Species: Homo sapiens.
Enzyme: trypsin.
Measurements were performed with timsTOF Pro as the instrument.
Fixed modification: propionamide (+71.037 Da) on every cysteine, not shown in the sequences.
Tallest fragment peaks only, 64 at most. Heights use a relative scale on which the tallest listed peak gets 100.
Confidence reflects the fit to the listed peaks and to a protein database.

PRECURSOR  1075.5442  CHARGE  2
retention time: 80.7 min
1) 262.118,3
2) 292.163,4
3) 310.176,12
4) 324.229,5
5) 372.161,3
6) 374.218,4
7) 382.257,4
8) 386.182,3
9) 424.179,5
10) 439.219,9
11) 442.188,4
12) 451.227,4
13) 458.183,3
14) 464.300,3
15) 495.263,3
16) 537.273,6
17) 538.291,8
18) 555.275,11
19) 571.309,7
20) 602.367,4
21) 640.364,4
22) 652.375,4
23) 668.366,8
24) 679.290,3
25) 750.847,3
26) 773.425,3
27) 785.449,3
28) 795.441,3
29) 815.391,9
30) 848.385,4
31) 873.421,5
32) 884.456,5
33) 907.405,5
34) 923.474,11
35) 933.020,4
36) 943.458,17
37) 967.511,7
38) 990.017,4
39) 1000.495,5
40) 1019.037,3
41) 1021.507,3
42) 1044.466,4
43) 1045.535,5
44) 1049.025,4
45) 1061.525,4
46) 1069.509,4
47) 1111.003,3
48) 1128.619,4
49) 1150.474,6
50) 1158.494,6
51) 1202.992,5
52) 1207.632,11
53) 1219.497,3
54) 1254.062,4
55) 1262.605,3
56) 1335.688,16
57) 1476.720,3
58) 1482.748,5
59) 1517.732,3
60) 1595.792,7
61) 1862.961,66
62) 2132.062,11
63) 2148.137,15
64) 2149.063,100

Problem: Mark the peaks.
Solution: 310.176 y_2, 439.219 y_3, 538.291 y_4, 923.474 y_8, 1207.632 y_11, 1335.688 y_13, 1482.748 y_14, 1595.792 y_15, 1862.961 y_18, 967.511 y_19 2+, 442.188 b_5, 555.275 b_6, 668.366 b_7, 815.391 b_8, 943.458 b_10, 1000.495 b_11, 292.163 y_2-H2O, 424.179 b_5-H2O, 537.273 b_6-H2O, 640.364 a_7

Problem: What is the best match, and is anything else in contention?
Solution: DTAPGLIM(ox)GAGNLGSQLVEYK
Estimated confidence: 99%

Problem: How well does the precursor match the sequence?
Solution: The m/z should be 1075.5435 in theory, so the error is +0.6 ppm.